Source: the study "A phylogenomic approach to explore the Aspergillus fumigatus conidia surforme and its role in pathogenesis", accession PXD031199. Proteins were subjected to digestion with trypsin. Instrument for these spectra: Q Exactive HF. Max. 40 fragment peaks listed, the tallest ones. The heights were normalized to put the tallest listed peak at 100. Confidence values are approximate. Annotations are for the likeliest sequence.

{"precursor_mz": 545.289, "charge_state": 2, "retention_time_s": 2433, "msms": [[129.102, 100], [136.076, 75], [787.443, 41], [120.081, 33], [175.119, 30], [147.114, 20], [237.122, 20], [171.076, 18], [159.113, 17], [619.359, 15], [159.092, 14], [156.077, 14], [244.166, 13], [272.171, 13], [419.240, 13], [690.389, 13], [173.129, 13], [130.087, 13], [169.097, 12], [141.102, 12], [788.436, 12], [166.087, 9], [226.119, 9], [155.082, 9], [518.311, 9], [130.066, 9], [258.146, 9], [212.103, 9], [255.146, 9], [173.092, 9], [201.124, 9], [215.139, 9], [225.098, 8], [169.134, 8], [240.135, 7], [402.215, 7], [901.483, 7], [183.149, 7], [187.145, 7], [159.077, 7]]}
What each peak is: {"y1 +R": 175.119, "y2 +P": 272.171, "y3 +F": 419.240, "y4 +V": 518.311, "y5 +T": 619.359, "y6 +A": 690.389, "y7 +P": 787.443, "y8 +N": 901.483, "y2-NH3": 255.146, "y3-NH3": 402.215, "b2-H2O": 171.076, "imm F": 120.081}
First choice: STNPATVFPR (prob. 0.99)
Mods: none
Chemical formula: C48H76N14O15
Calculated mass: 1088.5615 Da
Intensity explained: 31%
Backbone bonds with an ion: 8 of 9
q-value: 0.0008
Residues the ladder does not order: S1-T2